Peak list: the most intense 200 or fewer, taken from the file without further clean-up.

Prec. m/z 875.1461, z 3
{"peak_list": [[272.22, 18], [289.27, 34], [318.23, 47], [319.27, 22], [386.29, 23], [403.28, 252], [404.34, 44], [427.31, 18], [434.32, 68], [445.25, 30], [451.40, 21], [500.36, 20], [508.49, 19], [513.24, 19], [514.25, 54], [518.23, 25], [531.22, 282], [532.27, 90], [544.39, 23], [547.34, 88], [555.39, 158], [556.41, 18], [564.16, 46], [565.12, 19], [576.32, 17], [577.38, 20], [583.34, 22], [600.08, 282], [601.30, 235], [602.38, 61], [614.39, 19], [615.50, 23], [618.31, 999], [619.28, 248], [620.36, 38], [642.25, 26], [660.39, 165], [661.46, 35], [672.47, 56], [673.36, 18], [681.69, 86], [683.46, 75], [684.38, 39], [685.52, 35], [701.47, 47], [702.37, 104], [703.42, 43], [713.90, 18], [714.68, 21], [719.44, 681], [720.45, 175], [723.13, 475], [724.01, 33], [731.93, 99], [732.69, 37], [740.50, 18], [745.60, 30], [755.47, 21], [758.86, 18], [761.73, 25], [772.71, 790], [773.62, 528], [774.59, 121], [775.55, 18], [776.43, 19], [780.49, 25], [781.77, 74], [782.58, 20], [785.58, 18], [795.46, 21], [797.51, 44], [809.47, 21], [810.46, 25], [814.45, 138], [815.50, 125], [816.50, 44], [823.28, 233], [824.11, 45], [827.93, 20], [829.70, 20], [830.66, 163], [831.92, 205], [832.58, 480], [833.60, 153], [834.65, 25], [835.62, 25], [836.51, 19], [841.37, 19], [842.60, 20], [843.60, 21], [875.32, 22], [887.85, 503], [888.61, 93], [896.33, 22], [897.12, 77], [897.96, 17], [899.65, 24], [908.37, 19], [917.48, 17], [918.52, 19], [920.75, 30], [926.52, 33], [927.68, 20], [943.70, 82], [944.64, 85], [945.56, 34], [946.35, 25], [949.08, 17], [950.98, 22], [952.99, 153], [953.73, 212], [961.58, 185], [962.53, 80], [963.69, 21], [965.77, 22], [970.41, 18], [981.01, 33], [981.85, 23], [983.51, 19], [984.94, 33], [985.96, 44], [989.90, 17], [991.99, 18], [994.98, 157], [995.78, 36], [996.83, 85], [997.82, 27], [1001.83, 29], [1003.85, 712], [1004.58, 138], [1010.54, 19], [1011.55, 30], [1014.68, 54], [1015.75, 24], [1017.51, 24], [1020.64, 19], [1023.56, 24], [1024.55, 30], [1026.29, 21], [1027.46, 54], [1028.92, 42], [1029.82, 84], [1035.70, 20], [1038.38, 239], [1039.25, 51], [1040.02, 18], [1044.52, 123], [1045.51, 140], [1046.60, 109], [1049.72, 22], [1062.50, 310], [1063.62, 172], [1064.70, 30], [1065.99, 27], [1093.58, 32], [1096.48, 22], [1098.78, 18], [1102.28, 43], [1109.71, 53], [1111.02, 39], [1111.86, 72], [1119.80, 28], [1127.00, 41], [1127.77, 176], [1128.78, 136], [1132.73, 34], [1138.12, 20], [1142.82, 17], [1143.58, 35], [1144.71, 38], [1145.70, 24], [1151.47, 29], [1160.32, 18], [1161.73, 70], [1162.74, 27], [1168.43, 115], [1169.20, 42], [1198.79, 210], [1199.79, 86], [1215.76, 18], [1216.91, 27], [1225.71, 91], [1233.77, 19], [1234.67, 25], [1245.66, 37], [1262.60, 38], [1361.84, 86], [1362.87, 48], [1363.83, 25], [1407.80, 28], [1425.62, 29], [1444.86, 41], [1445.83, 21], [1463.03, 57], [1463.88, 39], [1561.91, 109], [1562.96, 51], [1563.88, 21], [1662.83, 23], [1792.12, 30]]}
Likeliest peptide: [+304.2054]-ELLLGPSIAYTVTELTSQNNR, probability 99%
Calculated mass: 2622.4172 Da; Neutral mass: 2622.416 Da
Annotated peaks:
y2	289.27
y3-NH3	386.29
y3	403.28
y3 iso1	404.34
b1	434.32
y4	531.22
y4 iso1	532.27
b2	547.34
b9++	600.08
y5	618.31
y5 iso1	619.28
b3	660.39
b3 iso1	661.46
b10++	681.69
y6-NH3	702.37
y6-NH3 iso1	703.42
y6	719.44
y6 iso1	720.45
b11-H2O++	723.13
b11++	731.93
b12-H2O++	772.71
y7-H2O	814.45
b13-H2O++	823.28
b5	830.66
b13++	831.92
y7	832.58
y7 iso1	833.60
b14-H2O++	887.85
b15++	952.99
y8	961.58
y8 iso1	962.53
b16++	1003.85
b7	1014.68
b7 iso1	1015.75
b17-H2O++	1038.38
y9-H2O	1044.52
y9-NH3	1045.51
y9-NH3 iso1	1046.60
y9	1062.50
y9 iso1	1063.62
b8-H2O	1109.71
b8	1127.77
b8 iso1	1128.78
y10	1161.73
y10 iso1	1162.74
b19++	1168.43
b9	1198.79
b9 iso1	1199.79
b10	1361.84
b10 iso1	1362.87
b11-H2O	1444.86
b11-H2O iso1	1445.83
b12	1561.91
b12 iso1	1562.96
b14	1792.12

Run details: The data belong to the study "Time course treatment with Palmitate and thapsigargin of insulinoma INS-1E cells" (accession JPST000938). Sample origin: Rattus rattus. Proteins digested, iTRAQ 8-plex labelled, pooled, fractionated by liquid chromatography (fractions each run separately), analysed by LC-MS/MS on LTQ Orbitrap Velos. Sample conditions: material: INS-1E insulinoma cells; strain: INS-1E. Cleaved with trypsin. Mass spectrometer LTQ Orbitrap Velos, fragmentation CID. MS2 resolution: low (0.5 m/z tolerance).